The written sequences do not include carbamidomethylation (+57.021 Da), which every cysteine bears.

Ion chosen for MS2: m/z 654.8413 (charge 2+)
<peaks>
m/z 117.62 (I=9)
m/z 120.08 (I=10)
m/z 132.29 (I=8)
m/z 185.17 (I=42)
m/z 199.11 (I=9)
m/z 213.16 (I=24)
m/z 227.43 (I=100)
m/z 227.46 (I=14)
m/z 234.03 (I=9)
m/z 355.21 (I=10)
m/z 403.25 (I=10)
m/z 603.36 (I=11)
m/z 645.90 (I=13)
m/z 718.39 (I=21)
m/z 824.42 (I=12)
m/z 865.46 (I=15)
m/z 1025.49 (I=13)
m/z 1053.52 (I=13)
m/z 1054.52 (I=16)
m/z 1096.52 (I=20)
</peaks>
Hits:
- VIACFDSLK(carb)GR: 85%
Modified residues: carbamylation on K9
Elemental formula: C56H93N17O17S
Monoisotopic mass: 1307.6656 Da
Mass error: +1.9 ppm
Cleavages seen: 5 of 10
Residues the ladder does not order: V1-I2, S7-R11
Peak identities: immonium F at 120.08 | a2 at 185.17 | b2 at 213.16 | y5 at 603.36 | y6 at 718.39 | y7 at 865.46 | y8 at 1025.49 | y9 at 1096.52

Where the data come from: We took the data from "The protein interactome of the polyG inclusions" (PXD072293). The sample derives from Homo sapiens. Sample conditions: strain: HEK293T; material: cells; genotype: nuclear polyG-EGFP overexpression; treatment: transfection with polyG-EGFP plasmid; time: 48 hours post transfection; extract: purified sarcosyl-insoluble inclusion fraction. Protease for the digest: trypsin. The instrument in this experiment was timsTOF Pro; ions were fragmented by HCD.